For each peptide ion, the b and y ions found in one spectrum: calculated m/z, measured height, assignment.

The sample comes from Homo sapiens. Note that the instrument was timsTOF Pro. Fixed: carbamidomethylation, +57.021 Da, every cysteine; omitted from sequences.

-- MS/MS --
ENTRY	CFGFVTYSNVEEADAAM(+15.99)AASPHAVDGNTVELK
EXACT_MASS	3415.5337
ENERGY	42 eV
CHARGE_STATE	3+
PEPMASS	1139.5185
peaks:
(308.1064, 44.6) (b2)
(365.1278, 28.8) (b3)
(512.1962, 63.8) (b4)
(611.2646, 100.0) (b5)
(640.3357, 46.9) (y12^2)
(683.8517, 38.4) (y13^2)
(712.3123, 39.6) (b6)
(754.8888, 31.1) (y15^2)
(760.4199, 26.6) (y7)
(863.9250, 32.8) (y17^2)
(875.3756, 7.3) (b7)
(956.9571, 46.3) (y19^2)
(962.4077, 27.7) (b8)
(974.5153, 23.2) (y9)
(992.4756, 23.7) (y20^2)
(1056.9969, 42.9) (y21^2)
(1121.5182, 23.2) (y22^2)
(1171.0525, 46.3) (y23^2)
(1175.5190, 19.2) (b10)
(1228.0740, 28.8) (y24^2)
(1271.5543, 14.7) (b24^2)
(1271.5900, 39.0) (y25^2)
(1279.6641, 11.9) (y12)
(1353.1216, 44.1) (y26^2)
(1403.6454, 49.7) (y27^2)
(1453.1797, 13.0) (y28^2)
(1526.7139, 11.9) (y29^2)
(1555.2246, 22.6) (y30^2)

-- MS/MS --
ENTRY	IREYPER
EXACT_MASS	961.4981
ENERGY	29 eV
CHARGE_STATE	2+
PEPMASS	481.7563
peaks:
(399.2350, 39.1) (b3)
(401.2143, 100.0) (y3)
(562.2984, 86.7) (b4)
(564.2776, 43.0) (y4)
(659.3511, 9.4) (b5)
(693.3203, 56.2) (y5)
(788.3937, 68.0) (b6)
(849.4213, 16.4) (y6)

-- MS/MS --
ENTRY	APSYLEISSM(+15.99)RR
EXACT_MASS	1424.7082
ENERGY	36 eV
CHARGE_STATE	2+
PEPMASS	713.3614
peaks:
(256.1292, 71.6) (b3)
(331.2201, 47.1) (y2)
(419.1925, 52.0) (b4)
(532.2766, 100.0) (b5)
(652.3195, 10.8) (y5)
(661.3192, 75.5) (b6)
(765.4036, 43.1) (y6)
(948.4673, 13.7) (b9)
(1170.5936, 32.3) (y9)
(1251.6038, 67.6) (b11)
(1257.6256, 41.2) (y10)

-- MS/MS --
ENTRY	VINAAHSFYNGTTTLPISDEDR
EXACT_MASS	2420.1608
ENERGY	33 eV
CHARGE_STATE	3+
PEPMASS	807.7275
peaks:
(290.1459, 14.4) (y2)
(398.2398, 5.4) (b4)
(416.1958, 30.7) (y7^2)
(419.1885, 14.9) (y3)
(469.2769, 13.4) (b5)
(472.7378, 10.2) (y8^2)
(534.2155, 14.1) (y4)
(559.2749, 11.1) (b10^2)
(573.7855, 15.3) (y10^2)
(587.7856, 6.9) (b11^2)
(606.3358, 10.9) (b6)
(621.2474, 11.4) (y5)
(624.3093, 18.6) (y11^2)
(638.3094, 23.3) (b12^2)
(688.8333, 16.6) (b13^2)
(693.3679, 8.4) (b7)
(709.8416, 15.1) (y13^2)
(734.3315, 14.1) (y6)
(739.3572, 10.4) (b14^2)
(791.3732, 9.2) (y14^2)
(795.8992, 12.6) (b15^2)
(831.3843, 100.0) (y7)
(840.4363, 9.9) (b8)
(944.4683, 16.6) (y8)
(944.4836, 9.7) (b18^2)
(1001.9971, 5.9) (b19^2)
(1003.4996, 6.4) (b9)
(1045.5160, 11.9) (y9)
(1047.9900, 14.9) (y19^2)
(1105.0115, 6.9) (y20^2)
(1117.5425, 6.7) (b10)
(1146.5637, 9.4) (y10)
(1174.5640, 7.7) (b11)
(1247.6113, 2.7) (y11)
(1275.6117, 14.4) (b12)

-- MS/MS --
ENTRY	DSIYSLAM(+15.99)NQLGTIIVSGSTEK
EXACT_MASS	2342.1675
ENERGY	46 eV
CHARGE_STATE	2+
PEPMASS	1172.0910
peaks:
(377.2031, 79.8) (y3)
(464.2351, 43.8) (y4)
(479.2137, 28.1) (b4)
(521.2566, 50.6) (y5)
(566.2457, 57.3) (b5)
(608.2886, 100.0) (y6)
(679.3297, 69.7) (b6)
(707.3570, 39.3) (y7)
(750.3668, 11.2) (b7)
(820.4411, 60.7) (y8)
(933.5251, 32.6) (y9)
(1091.5942, 56.2) (y11)
(1139.5038, 84.3) (b10)
(1204.6783, 31.5) (y12)
(1332.7369, 64.1) (y13)
(1410.6570, 23.6) (b13)
(1664.8524, 12.4) (y16)

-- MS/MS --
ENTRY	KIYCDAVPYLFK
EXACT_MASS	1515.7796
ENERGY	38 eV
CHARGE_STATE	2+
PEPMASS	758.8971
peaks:
(242.1863, 26.2) (b2)
(294.1812, 100.0) (y2)
(405.2496, 56.5) (b3)
(407.2653, 35.7) (y3)
(565.2803, 6.5) (b4)
(570.3286, 29.2) (y4)
(667.3813, 87.5) (y5)
(680.3073, 29.2) (b5)
(751.3444, 38.7) (b6)
(766.4498, 39.3) (y6)
(837.4869, 32.7) (y7)
(850.4128, 44.7) (b7)
(947.4655, 18.5) (b8)
(952.5139, 35.1) (y8)
(1110.5288, 33.9) (b9)
(1112.5446, 13.7) (y9)
(1223.6129, 15.5) (b10)
(1275.6078, 32.2) (y10)
(1388.6919, 6.0) (y11)

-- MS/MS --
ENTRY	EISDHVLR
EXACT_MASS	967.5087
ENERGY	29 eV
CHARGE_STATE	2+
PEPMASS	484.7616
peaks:
(288.2030, 25.8) (y2)
(387.2714, 42.2) (y3)
(524.3303, 57.3) (y4)
(582.2518, 27.6) (b5)
(639.3573, 18.7) (y5)
(681.3203, 19.6) (b6)
(726.3893, 100.0) (y6)
(839.4734, 17.8) (y7)

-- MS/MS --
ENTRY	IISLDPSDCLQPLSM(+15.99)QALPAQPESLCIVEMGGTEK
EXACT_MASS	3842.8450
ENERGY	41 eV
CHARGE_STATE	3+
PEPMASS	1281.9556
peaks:
(377.2031, 49.2) (y3)
(427.2915, 45.0) (b4)
(491.2460, 35.0) (y5)
(542.3184, 49.2) (b5)
(622.2865, 47.5) (y6)
(726.4033, 30.0) (b7)
(751.3291, 49.2) (y7)
(775.3655, 51.7) (y14^2)
(841.4302, 39.2) (b8)
(850.3975, 18.3) (y8)
(923.4397, 80.8) (y17^2)
(979.9818, 21.7) (y18^2)
(1001.4608, 40.8) (b9)
(1015.5003, 50.8) (y19^2)
(1079.5295, 100.0) (y20^2)
(1114.5449, 54.2) (b10)
(1123.5122, 25.0) (y10)
(1236.5963, 21.7) (y11)
(1242.6035, 45.0) (b11)
(1301.6317, 29.2) (y24^2)
(1323.6283, 25.8) (y12)
(1365.6610, 26.7) (y25^2)
(1452.7402, 39.2) (b13)
(1549.7236, 9.2) (y14)
(1559.7318, 42.5) (y28^2)
(1686.8077, 30.8) (b15)